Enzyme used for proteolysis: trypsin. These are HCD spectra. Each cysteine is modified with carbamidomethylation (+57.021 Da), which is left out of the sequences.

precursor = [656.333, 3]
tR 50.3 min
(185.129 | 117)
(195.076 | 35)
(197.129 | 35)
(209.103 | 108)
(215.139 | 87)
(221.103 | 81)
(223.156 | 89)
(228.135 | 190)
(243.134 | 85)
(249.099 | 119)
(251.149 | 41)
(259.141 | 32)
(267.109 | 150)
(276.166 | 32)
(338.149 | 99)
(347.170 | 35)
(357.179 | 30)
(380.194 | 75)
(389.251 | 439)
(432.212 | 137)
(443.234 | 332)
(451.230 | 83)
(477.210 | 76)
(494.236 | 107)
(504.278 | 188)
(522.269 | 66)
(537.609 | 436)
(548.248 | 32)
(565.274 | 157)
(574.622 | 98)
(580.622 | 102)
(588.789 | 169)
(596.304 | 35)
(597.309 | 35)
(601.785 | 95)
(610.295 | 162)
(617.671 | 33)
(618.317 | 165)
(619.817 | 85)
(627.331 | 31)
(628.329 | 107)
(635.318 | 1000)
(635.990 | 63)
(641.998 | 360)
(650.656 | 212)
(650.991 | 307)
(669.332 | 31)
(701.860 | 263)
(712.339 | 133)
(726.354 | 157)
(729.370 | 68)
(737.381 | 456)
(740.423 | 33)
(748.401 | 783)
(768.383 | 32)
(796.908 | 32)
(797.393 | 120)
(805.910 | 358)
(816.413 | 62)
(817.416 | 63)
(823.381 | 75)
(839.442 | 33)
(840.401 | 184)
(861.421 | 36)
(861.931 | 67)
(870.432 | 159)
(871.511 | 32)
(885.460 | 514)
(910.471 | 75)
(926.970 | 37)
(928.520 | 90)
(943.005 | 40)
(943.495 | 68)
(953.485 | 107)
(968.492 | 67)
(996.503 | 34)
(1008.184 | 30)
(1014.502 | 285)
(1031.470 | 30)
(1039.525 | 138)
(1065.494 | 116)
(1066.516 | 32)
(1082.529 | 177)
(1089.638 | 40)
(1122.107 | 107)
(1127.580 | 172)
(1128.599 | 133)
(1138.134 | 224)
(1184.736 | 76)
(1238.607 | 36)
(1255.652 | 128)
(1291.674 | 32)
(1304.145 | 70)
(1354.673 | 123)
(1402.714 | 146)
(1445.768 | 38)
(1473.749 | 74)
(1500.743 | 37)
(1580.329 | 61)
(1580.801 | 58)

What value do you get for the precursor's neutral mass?
First m/z − 1.00728, then × 3: 1965.977 Da.

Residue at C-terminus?
R = arginine.

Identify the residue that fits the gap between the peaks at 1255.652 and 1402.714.
The residue mass of phenylalanine (F) is 147.068, which matches the gap of 147.062.

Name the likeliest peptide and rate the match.
[+43.0058]-ALEHAFQLEHIMDLTR
Match confidence: 0.99

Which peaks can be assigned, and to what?
int. LT-18 = 197.129 | int. HA = 209.103 | int. LT = 215.139 | int. HI-28 = 223.156 | b_2 = 228.135 | int. LE = 243.134 | int. EH-18 = 249.099 | int. HI = 251.149 | y_2-17 = 259.141 | int. EH = 267.109 | y_2 = 276.166 | int. EHA = 338.149 | int. AFQ = 347.170 | b_3 = 357.179 | int. LEH = 380.194 | y_3 = 389.251 | y_7(2+) = 443.234 | int. LEHA = 451.230 | b_4 = 494.236 | y_4 = 504.278 | y_13(3+) = 537.609 | b_5 = 565.274 | y_14(3+) = 580.622 | b_10-17(2+) = 601.785 | b_10(2+) = 610.295 | y_15(3+) = 618.317 | y_10-17(2+) = 619.817 | y_10(2+) = 628.329 | y_5 = 635.318 | precursor-17(3+) = 650.656 | precursor-17(3+) M+1 = 650.991 | y_11(2+) = 701.860 | b_6 = 712.339 | y_12(2+) = 737.381 | y_6 = 748.401 | y_13-18(2+) = 796.908 | y_13-17(2+) = 797.393 | y_13(2+) = 805.910 | b_7-17 = 823.381 | b_7 = 840.401 | y_14-18(2+) = 861.421 | y_14(2+) = 870.432 | y_7 = 885.460 | y_15(2+) = 926.970 | b_8 = 953.485 | y_8-18 = 996.503 | y_8 = 1014.502 | b_9-17 = 1065.494 | b_9 = 1082.529 | y_9 = 1127.580 | y_10-17 = 1238.607 | y_10 = 1255.652 | y_11 = 1402.714 | y_12 = 1473.749